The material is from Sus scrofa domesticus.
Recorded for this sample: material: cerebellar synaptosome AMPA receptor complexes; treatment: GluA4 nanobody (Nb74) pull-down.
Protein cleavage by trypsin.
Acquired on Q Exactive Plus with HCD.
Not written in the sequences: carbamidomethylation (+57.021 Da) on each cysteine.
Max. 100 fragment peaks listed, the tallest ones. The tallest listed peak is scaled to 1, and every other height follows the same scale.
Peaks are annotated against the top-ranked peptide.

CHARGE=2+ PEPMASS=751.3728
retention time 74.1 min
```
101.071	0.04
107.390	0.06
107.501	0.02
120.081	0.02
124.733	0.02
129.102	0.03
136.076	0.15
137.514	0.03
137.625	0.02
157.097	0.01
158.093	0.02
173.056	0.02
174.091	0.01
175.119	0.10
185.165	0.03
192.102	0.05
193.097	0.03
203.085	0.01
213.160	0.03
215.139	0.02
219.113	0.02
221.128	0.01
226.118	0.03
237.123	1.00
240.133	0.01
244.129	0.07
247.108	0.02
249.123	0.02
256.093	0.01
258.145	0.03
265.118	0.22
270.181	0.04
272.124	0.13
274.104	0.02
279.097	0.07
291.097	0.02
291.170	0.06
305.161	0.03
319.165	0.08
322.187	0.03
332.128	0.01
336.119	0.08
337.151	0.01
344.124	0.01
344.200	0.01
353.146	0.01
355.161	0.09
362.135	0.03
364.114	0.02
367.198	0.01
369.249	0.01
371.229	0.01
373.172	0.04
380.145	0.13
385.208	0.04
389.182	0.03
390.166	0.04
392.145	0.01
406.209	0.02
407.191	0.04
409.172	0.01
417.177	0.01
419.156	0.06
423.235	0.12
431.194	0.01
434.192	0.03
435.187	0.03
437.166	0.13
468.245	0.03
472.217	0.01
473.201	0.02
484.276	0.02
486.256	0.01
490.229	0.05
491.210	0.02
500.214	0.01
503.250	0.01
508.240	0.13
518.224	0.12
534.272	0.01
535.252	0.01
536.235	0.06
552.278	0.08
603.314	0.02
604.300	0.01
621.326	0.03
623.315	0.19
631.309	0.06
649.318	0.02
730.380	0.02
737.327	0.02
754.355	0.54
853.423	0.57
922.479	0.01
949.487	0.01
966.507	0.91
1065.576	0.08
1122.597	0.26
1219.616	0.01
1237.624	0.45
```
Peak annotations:
- immonium F, 120.081
- internal-GV-CO, 129.102
- immonium Y, 136.076
- internal-GV, 157.097
- y(1)-NH3, 158.093
- internal-DG, 173.056
- y(1), 175.119
- internal-VL-CO, 185.165
- internal-MA, 203.085
- internal-VL, 213.160
- internal-TF-CO, 221.128
- a(2), 237.123
- b(2)-H2O, 247.108
- internal-TF, 249.123
- b(2), 265.118
- internal-GVL, 270.181
- internal-DGV, 272.124
- internal-YD, 279.097
- y(2)-NH3, 305.161
- y(2), 322.187
- internal-MAE, 332.128
- internal-YDG, 336.119
- internal-LVM, 344.200
- b(3)-H2O, 362.135
- internal-GVLV, 369.249
- b(3), 380.145
- internal-DGVL, 385.208
- y(3)-NH3, 406.209
- a(4), 409.172
- b(4)-H2O, 419.156
- y(3), 423.235
- internal-VMAE, 431.194
- internal-YDGV, 435.187
- b(4), 437.166
- a(5), 508.240
- b(5)-H2O, 518.224
- y(4)-H2O, 534.272
- y(4)-NH3, 535.252
- b(5), 536.235
- y(4), 552.278
- a(6), 621.326
- y(5), 623.315
- b(6)-H2O, 631.309
- b(6), 649.318
- b(7)-H2O, 730.380
- y(6)-NH3, 737.327
- y(6), 754.355
- y(7), 853.423
- y(8)-NH3, 949.487
- y(8), 966.507
- y(9), 1065.576
- y(10), 1122.597
- y(11)-H2O, 1219.616
- y(11), 1237.624
Top candidate: TYDGVLVMAETFR [0.99]
PTMs: none
Theoretical neutral mass: 1500.7283 Da
Error: +1.9 ppm
Share of listed intensity explained: 83%
Backbone bonds with an ion: 11 of 12
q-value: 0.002
Measured neutral mass: 1500.731 Da
Specificity: one end was not made by the enzyme
Order not shown by the fragments: T1-Y2